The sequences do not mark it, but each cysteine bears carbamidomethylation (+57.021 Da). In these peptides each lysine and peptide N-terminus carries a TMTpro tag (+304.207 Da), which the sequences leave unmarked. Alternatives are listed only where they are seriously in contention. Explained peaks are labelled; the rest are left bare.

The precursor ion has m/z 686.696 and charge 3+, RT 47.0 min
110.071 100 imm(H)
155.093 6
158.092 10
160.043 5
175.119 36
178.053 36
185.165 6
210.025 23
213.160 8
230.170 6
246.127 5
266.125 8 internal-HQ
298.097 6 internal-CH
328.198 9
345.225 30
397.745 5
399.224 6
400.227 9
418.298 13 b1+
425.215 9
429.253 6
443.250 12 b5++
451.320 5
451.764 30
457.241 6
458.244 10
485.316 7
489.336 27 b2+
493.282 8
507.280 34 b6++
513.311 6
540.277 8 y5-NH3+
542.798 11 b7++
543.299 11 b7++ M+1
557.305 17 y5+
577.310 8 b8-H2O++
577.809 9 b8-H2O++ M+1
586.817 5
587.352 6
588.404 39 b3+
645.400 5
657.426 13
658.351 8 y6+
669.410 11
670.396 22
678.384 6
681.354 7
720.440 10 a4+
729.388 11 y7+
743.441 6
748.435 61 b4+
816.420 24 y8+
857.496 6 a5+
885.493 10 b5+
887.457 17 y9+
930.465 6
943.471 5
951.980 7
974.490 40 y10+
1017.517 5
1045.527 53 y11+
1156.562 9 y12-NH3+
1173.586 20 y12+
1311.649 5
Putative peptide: LAVCHQASASATPTSRP
ID confidence: confident
Runners-up: none in contention
PTMs: only the fixed ones
Elemental formula: C80[13C]7H145N25[15N]2O28S
Calculated monoisotopic mass: 2057.0649 Da
Bonds covered: 12 of 16
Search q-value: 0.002
Protein match: Mitochondrial glutamate carrier 2 (Slc25a18, Q9DB41)
Residues: 141-157
Observed mass: 2057.066 Da
Residues the ladder does not order: P13-P17

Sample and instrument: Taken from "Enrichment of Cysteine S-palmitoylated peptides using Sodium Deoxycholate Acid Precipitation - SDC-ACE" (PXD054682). Organisms in this study: Acyrthosiphon pisum and Mus musculus. Sample details: material: tissue membrane protein fraction (pooled TMT mix of six tissues); tmt channels: kidney, heart, brain, liver, brown adipose tissue, white adipose tissue (2 replicates each), tissue mixture; extract: SDC-ACE enriched de-palmitoylated peptides; method: TMTpro labelling, high pH RP fractionation, Orbitrap Exploris 480, HCD; fraction: high pH fraction 04. enzyme=trypsin. Which fragmentation method? HCD.